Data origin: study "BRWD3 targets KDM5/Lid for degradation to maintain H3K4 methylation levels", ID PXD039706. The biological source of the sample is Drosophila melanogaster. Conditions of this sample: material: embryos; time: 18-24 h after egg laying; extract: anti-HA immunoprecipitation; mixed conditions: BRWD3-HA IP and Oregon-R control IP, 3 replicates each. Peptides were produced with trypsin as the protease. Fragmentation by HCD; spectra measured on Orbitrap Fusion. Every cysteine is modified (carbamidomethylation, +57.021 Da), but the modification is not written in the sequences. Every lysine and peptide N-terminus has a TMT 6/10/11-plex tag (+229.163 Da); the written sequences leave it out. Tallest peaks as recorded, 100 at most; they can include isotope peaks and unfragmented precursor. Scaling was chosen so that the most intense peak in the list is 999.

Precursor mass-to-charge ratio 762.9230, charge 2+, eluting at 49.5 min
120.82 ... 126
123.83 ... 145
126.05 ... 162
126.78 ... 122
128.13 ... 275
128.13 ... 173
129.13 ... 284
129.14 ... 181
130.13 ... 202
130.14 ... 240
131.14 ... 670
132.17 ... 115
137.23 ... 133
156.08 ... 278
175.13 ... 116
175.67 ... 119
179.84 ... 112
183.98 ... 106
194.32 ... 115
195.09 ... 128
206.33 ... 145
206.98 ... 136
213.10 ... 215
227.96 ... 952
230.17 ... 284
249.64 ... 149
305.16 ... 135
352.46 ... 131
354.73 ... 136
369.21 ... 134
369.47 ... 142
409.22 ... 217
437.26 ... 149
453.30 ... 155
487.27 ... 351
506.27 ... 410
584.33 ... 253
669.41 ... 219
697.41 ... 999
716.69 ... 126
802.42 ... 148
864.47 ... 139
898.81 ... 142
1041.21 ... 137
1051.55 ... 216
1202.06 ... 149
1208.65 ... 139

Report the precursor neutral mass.
1523.831 Da, where the mass equals 2 times (m/z − 1.00728).

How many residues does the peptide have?
Its length is 13 residues.

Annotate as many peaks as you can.
y1 +H (156.08) | y2 +G (213.10) | y4 +PV (409.22) | y5 +P (506.27) | b3 +EGA (487.27) | b4 +P (584.33) | b5 +I (697.41) | y2-H2O (195.09) | a5 (669.41) | tag ion (230.17) | reporter ion (128.13) | reporter ion (128.13) | reporter ion (129.13) | reporter ion (129.14) | reporter ion (130.13) | reporter ion (130.14) | reporter ion (131.14)

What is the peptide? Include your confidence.
EGAPIPPQPPVGH (0.99)

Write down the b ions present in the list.
b3, b4 and b5.

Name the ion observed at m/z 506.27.
m/z: 506.27 | Ion: y5 | Description: the last 5 residues (PPVGH), charge 1+

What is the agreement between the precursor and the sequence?
Calculation gives m/z 762.9222, hence an error of +1.0 ppm.